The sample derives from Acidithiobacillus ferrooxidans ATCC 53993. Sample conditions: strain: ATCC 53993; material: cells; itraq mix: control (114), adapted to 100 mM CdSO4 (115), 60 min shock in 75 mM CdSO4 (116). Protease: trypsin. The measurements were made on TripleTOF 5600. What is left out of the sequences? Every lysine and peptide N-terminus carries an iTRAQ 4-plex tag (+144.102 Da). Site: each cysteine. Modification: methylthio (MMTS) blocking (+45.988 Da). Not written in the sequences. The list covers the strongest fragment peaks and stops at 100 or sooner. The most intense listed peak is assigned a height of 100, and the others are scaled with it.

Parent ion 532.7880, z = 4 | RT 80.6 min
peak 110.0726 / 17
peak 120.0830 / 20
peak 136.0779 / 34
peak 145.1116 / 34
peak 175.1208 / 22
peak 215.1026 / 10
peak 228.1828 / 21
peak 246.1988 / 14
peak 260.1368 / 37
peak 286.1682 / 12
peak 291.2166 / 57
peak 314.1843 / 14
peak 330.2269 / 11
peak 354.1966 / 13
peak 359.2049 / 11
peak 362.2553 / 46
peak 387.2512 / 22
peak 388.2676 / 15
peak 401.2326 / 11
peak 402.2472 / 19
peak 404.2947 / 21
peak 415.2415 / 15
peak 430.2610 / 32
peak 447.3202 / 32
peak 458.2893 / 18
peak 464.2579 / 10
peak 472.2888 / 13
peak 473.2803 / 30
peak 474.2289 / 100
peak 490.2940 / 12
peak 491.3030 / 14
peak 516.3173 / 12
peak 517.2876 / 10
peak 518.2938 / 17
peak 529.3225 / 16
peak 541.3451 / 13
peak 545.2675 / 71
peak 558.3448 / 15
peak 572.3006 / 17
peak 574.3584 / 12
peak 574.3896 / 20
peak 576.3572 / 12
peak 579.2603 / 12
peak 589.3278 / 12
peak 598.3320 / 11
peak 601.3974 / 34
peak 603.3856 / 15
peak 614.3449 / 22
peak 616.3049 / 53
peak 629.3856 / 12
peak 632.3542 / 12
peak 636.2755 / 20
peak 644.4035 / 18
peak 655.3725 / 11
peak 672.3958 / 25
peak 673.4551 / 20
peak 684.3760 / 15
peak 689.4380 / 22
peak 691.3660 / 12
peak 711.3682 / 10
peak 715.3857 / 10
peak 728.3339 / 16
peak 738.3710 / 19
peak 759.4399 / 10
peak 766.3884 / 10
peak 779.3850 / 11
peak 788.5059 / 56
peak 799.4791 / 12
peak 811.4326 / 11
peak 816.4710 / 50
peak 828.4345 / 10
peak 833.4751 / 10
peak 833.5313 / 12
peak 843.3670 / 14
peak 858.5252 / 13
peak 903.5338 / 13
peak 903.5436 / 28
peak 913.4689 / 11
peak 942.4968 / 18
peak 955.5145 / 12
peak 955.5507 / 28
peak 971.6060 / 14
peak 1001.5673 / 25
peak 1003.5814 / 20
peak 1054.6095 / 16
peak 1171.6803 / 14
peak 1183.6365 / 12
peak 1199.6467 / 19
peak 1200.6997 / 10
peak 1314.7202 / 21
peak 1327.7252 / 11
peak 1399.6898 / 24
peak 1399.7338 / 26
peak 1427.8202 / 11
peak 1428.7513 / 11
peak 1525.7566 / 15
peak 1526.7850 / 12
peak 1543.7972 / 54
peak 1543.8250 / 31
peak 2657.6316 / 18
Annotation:
| m/z | ion |
|---|---|
| 291.22 | y1 |
| 362.26 | y2 |
| 491.30 | y3 |
| 260.14 | b1 |
| 359.20 | b2 |
| 474.23 | b3 |
| 545.27 | b4 |
| 616.30 | b5 |
| 473.28 | y3-18 |
| 1200.70 | y8-18 |
| 136.08 | Y immonium |
What it could be: {"DVDAAYMNKVELEAK": 0.80, "DVDAAYMNKVELQAK picked at isotope +1": 0.15}
Another sequence also explains some of the peaks.
Measured neutral mass: 2127.123 Da